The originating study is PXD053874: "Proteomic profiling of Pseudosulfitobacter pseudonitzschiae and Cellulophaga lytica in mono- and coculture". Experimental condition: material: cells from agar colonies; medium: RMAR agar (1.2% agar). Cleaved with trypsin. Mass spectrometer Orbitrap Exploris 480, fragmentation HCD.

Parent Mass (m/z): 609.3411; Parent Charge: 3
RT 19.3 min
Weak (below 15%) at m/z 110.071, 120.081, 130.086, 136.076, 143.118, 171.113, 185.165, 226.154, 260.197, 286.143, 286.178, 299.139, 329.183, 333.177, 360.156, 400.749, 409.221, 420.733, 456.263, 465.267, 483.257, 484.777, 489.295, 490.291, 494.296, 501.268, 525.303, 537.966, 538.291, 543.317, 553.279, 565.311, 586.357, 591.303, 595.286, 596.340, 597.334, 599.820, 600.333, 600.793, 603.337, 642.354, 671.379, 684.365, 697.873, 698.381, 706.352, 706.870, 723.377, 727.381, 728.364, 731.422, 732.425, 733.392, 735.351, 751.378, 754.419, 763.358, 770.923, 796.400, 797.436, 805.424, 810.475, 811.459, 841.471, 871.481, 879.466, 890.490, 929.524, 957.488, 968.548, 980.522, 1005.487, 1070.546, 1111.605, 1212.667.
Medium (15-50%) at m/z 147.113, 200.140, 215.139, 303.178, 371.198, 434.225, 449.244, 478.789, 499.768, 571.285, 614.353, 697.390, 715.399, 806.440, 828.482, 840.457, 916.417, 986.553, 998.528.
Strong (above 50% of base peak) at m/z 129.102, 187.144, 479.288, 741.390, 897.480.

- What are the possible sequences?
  {"TIAKEATLTGVGLHTGEK": "99%"}

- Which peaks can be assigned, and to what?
  y1 147.113
y3 333.177
y4 434.225
y5 571.285
y5(2+) 286.143
y6 684.365
y7 741.390
y7(2+) 371.198
y8 840.457
y8(2+) 420.733
y9 897.480
y9(2+) 449.244
y10 998.528
y10(2+) 499.768
y11 1111.605
y12 1212.667
y13(2+) 642.354
y14(2+) 706.870
y15(2+) 770.923
y16(2+) 806.440
b2 215.139
b3 286.178
b5 543.317
b6 614.353
b7 715.399
b8 828.482
b9 929.524
b9(2+) 465.267
b10 986.553
y1-H2O 129.102
y1-NH3 130.086
y5-H2O 553.279
y7-H2O 723.377
y9-H2O 879.466
y10-H2O 980.522
y14-H2O(2+) 697.873
y16-H2O(2+) 797.436
b5-H2O 525.303
b6-H2O 596.340
b7-H2O 697.390
b7-NH3 698.381
b8-H2O 810.475
b8-NH3 811.459
b9-H2O(2+) 456.263
b10-H2O 968.548
b10-H2O(2+) 484.777
a2 187.144
a6 586.357
precursor-H2O(3+) 603.337
internal-GL-CO 143.118
internal-GL 171.113
internal-AK 200.140
internal-AKE 329.183
internal-GLHT 409.221
immonium H 110.071

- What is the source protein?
  Multifunctional fusion protein (fabZ, F0RCQ3, Cellulophaga lytica), residues 11 to 28.

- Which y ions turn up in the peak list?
  y1, y3, y4, y5, y6, y7, y8, y9, y10, y11, y12, y13, y14, y15 and y16.

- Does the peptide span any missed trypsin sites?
  1; cleavage was missed after K4.